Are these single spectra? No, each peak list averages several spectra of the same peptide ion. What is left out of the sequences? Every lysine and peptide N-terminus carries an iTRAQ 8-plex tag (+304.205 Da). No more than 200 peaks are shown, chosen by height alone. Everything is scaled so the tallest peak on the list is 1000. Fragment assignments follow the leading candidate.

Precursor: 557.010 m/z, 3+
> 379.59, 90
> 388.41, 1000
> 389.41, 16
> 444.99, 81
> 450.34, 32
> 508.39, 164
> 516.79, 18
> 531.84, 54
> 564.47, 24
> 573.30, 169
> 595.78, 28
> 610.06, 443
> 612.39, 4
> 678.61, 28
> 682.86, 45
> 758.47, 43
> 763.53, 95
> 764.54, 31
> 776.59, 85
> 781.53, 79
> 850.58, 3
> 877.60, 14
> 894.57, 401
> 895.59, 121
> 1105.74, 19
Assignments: y(4)²⁺ at 388.41 | y(5)²⁺ at 444.99 | y(2) at 564.47 | b(8)²⁺ at 610.06 | y(3) at 678.61 | y(4)-NH3 at 758.47 | b(4)-H2O at 763.53 | b(4)-H2O isotope at 764.54 | b(4) at 781.53 | b(5) at 894.57 | b(5) isotope at 895.59 | b(7) at 1105.74
Peptide call: N(deam)FLTLPNIK (very strong)
Mods: deamidation on N1
Matched intensity: 77%
Bond coverage: 5 of 8
From protein: Ribulose bisphosphate carboxylase/oxygenase activase, chloroplastic (RCA, P10896)
Protein positions: 148-156
Taxon: Arabidopsis thaliana

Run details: Sample: Arabidopsis thaliana. Fragmentation type: CID. Fragment m/z values are accurate only to about 0.5.